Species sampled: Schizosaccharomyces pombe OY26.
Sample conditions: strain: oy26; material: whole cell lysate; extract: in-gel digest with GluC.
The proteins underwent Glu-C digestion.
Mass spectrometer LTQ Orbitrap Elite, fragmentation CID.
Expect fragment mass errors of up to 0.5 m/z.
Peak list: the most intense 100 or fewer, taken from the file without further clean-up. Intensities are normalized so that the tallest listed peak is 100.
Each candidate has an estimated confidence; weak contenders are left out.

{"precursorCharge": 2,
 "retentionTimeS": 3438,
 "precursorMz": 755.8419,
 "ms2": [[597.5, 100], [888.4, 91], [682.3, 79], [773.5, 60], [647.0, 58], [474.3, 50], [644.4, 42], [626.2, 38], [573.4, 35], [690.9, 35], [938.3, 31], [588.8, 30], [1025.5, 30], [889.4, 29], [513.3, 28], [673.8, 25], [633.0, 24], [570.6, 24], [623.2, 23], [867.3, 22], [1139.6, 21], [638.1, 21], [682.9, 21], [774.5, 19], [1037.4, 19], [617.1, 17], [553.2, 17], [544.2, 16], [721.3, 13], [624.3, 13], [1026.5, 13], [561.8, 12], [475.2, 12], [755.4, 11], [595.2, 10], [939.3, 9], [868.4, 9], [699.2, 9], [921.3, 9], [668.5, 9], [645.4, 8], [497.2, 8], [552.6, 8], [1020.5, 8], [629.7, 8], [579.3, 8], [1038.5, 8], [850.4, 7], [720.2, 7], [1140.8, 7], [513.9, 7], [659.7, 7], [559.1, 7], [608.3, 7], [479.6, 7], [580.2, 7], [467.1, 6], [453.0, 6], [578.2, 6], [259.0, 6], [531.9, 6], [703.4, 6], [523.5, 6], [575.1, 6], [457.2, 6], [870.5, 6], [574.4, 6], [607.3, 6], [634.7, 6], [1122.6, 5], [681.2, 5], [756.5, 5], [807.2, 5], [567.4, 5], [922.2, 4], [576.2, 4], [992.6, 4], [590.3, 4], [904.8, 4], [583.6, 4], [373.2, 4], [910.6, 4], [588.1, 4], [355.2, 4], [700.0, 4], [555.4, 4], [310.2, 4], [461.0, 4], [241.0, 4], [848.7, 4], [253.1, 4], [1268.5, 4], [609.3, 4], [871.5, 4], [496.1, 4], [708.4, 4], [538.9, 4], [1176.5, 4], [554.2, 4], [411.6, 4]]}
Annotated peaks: 474.3 y4+, 573.4 y5+ +V, 644.4 y6+ +A, 773.5 y7+ +E, 888.4 y8+ +D, 1025.5 y9+ +H, 513.3 y9++, 1139.6 y10+ +N, 1268.5 y11+ +E, 699.2 y12++ +E, 623.2 b5+, 867.3 b7+ +DE, 938.3 b8+ +A, 1037.4 b9+ +V, 597.5 b10++ +R, 647.0 b11++ +V, 682.3 b12++ +A, 457.2 y4-NH3+, 555.4 y5-H2O+, 870.5 y8-H2O+, 1122.6 y10-NH3+, 720.2 b6-H2O+, 721.3 b6-NH3+, 921.3 b8-NH3+, 1020.5 b9-NH3+, 1176.5 b10-NH3+, 595.2 a5+, 475.2 y4+ isotope, 574.4 y5+ isotope, 645.4 y6+ isotope, 774.5 y7+ isotope, 868.4 b7+ isotope, 889.4 y8+ isotope, 922.2 b8-NH3+ isotope, 939.3 b8+ isotope, 1026.5 y9+ isotope, 1038.5 b9+ isotope
Proposed peptide: (ac)-AEENHDEAVRVAE
Conf.: 0.99
Modified residues: acetylation on the N-terminus | Calculated monoisotopic mass: 1509.6696 Da | Intensity explained: 61% | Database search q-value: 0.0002 | Measured neutral mass: 1509.669 Da | Stretches of unproven order: none